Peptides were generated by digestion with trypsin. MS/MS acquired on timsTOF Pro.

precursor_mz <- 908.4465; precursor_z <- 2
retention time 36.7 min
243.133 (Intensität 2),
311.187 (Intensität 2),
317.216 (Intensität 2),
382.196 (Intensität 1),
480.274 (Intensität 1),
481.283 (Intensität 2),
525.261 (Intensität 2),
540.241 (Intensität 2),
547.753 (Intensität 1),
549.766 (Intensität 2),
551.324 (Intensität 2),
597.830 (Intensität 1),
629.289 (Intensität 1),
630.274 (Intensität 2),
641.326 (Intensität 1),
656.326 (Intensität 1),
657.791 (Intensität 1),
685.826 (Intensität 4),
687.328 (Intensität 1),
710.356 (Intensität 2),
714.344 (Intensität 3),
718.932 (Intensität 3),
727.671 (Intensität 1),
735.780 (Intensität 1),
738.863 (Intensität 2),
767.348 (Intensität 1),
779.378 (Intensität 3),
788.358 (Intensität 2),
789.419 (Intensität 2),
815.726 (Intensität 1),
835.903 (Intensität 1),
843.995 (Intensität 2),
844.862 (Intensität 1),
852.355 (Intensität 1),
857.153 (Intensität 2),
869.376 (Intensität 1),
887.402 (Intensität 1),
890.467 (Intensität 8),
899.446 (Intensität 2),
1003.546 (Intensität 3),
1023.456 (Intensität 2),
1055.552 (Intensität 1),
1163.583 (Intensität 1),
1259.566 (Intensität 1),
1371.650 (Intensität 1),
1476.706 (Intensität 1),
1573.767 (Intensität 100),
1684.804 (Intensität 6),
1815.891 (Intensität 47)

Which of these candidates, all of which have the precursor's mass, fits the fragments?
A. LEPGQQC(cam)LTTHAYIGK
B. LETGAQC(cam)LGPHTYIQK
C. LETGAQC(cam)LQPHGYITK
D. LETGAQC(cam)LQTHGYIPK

Result: A, LEPGQQC(cam)LTTHAYIGK. Matched b and y ions stand at 13 for A, 4 for B, 2 for C and 2 for D.

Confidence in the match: 0.99
Ion assignments: 1573.767 = y14; 1815.891 = prec; 890.467 = y8; 1684.804 = y15-H2O; 1003.546 = y9; 789.419 = y7; 243.133 = b2; 899.446 = prec-H2O²⁺; 525.261 = b5; 710.356 = y12²⁺; 551.324 = y5; 738.863 = y13²⁺; 317.216 = y3; 1163.583 = y10; 1476.706 = y13; 480.274 = y4